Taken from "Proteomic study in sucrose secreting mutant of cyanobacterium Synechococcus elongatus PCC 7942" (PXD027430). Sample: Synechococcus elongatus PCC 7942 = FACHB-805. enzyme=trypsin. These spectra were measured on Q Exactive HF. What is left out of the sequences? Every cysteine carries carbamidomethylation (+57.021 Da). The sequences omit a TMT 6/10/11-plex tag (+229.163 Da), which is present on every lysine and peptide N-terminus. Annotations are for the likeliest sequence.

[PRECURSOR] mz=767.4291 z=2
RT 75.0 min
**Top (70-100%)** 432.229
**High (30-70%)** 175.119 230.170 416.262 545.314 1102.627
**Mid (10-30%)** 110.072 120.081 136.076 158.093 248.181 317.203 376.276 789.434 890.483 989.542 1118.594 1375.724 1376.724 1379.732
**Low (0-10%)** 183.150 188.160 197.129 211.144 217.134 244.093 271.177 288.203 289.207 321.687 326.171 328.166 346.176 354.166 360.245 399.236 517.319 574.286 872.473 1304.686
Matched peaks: 175.12: y1, 288.20: y2, 416.26: y3, 989.54: y8, 1102.63: y9, 317.20: b1, 432.23: b2, 545.31: b3, 789.43: b5, 890.48: b6, 1118.59: b8, 158.09: y1-NH3, 271.18: y2-NH3, 399.24: y3-NH3, 872.47: b6-H2O, 289.21: a1, 517.32: a3, 183.15: int(LP-CO), 211.14: int(LP), 244.09: int(DQ), 326.17: int(DLP), 328.17: int(PFT-H2O), 346.18: int(PFT), 574.29: int(PFTLD), 120.08: imm F, 230.17: tag ion
Shortlist:
#1 SDLPFTLDQLR (confidence 99%)
Calculated monoisotopic mass: 1532.8401 Da
Precursor error: +2.3 ppm
Backbone bonds with an ion: 8 of 10
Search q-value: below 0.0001
Observed mass: 1532.844 Da
Residues whose order the peaks leave open: P4-F5, L7-D8